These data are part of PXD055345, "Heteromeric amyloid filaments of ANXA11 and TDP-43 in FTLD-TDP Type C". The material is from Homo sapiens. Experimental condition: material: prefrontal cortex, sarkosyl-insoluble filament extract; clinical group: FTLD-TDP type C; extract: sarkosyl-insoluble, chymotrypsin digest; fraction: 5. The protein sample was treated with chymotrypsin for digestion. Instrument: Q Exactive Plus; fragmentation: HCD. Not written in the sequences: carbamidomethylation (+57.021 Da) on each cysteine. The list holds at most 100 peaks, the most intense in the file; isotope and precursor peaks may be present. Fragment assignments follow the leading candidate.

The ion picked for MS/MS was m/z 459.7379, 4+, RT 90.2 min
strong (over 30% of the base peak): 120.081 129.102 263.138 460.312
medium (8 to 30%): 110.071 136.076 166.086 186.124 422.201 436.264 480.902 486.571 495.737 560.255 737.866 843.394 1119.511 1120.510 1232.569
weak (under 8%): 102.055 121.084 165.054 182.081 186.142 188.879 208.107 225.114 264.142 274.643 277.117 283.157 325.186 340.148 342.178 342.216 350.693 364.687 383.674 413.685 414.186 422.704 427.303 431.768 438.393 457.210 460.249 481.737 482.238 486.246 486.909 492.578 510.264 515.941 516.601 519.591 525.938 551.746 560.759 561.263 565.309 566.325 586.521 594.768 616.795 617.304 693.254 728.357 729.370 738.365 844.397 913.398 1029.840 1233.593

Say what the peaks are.
* 166.086 = y1
* 263.138 = y2
* 186.124 = b2
* 436.264 = b4
* 565.309 = b5
* 283.157 = b5²⁺
* 364.687 = b6²⁺
* 843.394 = b7
* 422.201 = b7²⁺
* 495.737 = b8²⁺
* 1119.511 = b9
* 560.255 = b9²⁺
* 616.795 = b10²⁺
* 737.866 = b12²⁺
* 274.643 = b5-NH3²⁺
* 413.685 = b7-NH3²⁺
* 551.746 = b9-NH3²⁺
* 277.117 = internal FE
* 102.055 = imm. E
* 110.071 = imm. H
* 120.081 = imm. F
* 136.076 = imm. Y
* 121.084 = imm. F M+1
* 264.142 = y2 M+1
* 414.186 = b7-NH3²⁺ M+1
* 422.704 = b7²⁺ M+1
* 560.759 = b9²⁺ M+1
* 561.263 = b9²⁺ M+2
* 738.365 = b12²⁺ M+1
* 844.397 = b7 M+1
* 1120.510 = b9 M+1

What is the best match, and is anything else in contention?
KGIHEYDFEIKNVPF (99%)

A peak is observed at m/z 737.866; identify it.
The peak at m/z 737.866 is b12²⁺: the first 12 residues (KGIHEYDFEIKN), charge 2+.